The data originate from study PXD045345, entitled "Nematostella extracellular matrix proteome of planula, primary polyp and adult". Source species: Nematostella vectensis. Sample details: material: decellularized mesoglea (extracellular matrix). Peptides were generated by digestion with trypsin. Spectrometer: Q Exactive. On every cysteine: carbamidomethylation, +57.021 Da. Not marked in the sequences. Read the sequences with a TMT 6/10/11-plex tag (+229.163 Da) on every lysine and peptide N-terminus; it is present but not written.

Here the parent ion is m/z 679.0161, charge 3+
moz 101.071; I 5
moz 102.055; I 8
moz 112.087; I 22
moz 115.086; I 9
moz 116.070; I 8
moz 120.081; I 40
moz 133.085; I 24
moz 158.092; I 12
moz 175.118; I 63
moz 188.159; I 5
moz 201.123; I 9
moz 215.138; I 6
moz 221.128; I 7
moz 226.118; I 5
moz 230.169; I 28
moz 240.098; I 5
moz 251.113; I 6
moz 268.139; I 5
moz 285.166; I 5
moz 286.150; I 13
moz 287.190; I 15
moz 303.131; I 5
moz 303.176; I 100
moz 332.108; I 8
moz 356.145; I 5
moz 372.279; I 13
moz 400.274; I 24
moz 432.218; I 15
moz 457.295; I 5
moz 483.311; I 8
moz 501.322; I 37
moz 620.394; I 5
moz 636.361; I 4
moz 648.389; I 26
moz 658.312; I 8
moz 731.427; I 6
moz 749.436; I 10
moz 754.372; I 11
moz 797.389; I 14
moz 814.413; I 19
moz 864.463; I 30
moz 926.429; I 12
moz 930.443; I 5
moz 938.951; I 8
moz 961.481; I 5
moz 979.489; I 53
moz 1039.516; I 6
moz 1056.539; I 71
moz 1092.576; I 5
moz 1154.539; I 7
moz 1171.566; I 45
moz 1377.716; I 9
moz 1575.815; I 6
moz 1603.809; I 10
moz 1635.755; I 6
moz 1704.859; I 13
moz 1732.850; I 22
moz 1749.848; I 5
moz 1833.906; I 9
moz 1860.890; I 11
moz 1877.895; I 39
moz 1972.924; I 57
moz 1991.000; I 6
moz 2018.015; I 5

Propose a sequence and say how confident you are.
GLTFTDDLERPEEQR
Match confidence: 0.99

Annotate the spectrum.
Imm-Q	101.07
Imm-E	102.06
Imm-R-NH3	112.09
Imm-F	120.08
y1-NH3	158.09
y1	175.12
internal-LT	215.14
whole tag	230.17
y2-H2O	285.17
y2-NH3	286.15
b1	287.19
y2	303.18
internal-TDD	332.11
internal-PEE	356.15
a2	372.28
b2	400.27
y3	432.22
b3-H2O	483.31
b3	501.32
a4	620.39
b4	648.39
y5	658.31
b5-H2O	731.43
b5	749.44
y6-NH3	797.39
y6	814.41
b6	864.46
y7-NH3	926.43
b7-H2O	961.48
b7	979.49
y8-NH3	1039.52
y8	1056.54
b8	1092.58
y9-NH3	1154.54
y9	1171.57
b10	1377.72
a12	1575.82
b12	1603.81
y13	1635.76
a13	1704.86
b13	1732.85